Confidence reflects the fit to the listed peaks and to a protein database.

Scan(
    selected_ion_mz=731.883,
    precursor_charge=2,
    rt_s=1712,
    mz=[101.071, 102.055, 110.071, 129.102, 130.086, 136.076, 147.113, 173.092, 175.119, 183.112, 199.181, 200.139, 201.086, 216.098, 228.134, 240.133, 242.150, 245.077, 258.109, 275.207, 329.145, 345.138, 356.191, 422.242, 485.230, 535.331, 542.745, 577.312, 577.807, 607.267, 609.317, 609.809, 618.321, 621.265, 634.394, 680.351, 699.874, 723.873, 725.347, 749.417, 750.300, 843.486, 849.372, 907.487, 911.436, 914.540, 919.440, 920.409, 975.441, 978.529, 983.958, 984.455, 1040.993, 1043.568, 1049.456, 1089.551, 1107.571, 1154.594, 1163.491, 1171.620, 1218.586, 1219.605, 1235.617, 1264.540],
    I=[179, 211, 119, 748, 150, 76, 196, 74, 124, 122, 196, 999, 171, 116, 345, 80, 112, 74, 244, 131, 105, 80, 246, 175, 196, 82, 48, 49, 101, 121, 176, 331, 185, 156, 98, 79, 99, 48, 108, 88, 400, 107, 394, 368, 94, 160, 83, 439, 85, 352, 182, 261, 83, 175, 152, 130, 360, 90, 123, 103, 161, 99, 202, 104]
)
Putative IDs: {"NIQEAGTDVIM(+15.99)KK": "99%"}
Formula: C61H107N17O22S
Intensity explained: 62%
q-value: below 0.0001
From protein: m7GpppX diphosphatase (100121865, A0A7M7GFC5)
Organism: Nasonia vitripennis
Residues whose order the peaks leave open: N1-I2, G6-T7
Peak labels: 147.113 y_1; 275.207 y_2; 422.242 y_3; 535.331 y_4; 634.394 y_5; 749.417 y_6; 907.487 y_8; 978.529 y_9; 1107.571 y_10; 1235.617 y_11; 618.321 y_11²⁺; 228.134 b_2; 356.191 b_3; 485.230 b_4; 129.102 y_1-H2O; 130.086 y_1-NH3; 843.486 y_8-CH4SO; 1043.568 y_10-CH4SO; 1089.551 y_10-H2O; 1171.620 y_11-CH4SO; 1218.586 y_11-NH3; 609.317 y_11-H2O²⁺; 609.809 y_11-NH3²⁺; 200.139 a_2; 173.092 EA-CO internal; 201.086 EA internal; 242.150 IQ internal; 258.109 QE internal; 329.145 QEA internal; 345.138 AGTD internal; 101.071 immonium Q; 102.055 immonium E

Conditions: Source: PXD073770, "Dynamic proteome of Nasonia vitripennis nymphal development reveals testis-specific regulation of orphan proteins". The biological source of the sample is Nasonia vitripennis. The enzyme used for digestion was trypsin. The instrument was Q Exactive HF.